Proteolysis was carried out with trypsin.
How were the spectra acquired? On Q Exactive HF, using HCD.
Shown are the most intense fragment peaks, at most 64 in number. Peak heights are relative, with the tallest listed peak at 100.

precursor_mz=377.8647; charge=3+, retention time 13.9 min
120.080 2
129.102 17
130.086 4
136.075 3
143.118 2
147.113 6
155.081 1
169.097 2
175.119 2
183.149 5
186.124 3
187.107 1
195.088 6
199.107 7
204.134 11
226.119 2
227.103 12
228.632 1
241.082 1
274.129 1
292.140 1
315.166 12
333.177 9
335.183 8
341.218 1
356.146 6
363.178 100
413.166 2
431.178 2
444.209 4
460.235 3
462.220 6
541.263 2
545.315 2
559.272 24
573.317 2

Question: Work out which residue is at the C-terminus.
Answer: Lysine (K)

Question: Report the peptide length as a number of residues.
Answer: It has 11 residues.

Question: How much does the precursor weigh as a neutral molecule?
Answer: 1130.572 Da, obtained as 3 × (m/z − 1.00728).

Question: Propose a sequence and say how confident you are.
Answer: HGPAPIPEEGK
Reliability: confident, 99%
Not ruled out: none

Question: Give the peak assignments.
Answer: 129.102 y1-H2O, 130.086 y1-NH3, 147.113 y1, 155.081 GP internal, 169.097 PA internal, 186.124 y2-H2O, 187.107 y2-NH3, 195.088 b2, 199.107 PE-CO internal, 204.134 y2, 226.119 GPA internal, 227.103 PE internal, 274.129 b3-H2O, 292.140 b3, 315.166 y3-H2O, 333.177 y3, 335.183 a4, 356.146 PEE internal, 363.178 b4, 413.166 PEEG internal, 444.209 y4-H2O, 460.235 b5, 462.220 y4, 541.263 y5-H2O, 545.315 a6, 559.272 y5, 573.317 b6

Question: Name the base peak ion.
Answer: The annotation at m/z 363.178 is b4, which stands for the first 4 residues (HGPA), charge 1+.

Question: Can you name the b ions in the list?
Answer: b2, b3, b4, b5 and b6.

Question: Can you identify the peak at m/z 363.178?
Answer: You are looking at b4 at m/z 363.178, which corresponds to the first 4 residues (HGPA), charge 1+.

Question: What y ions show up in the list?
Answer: y1, y2, y3, y4 and y5.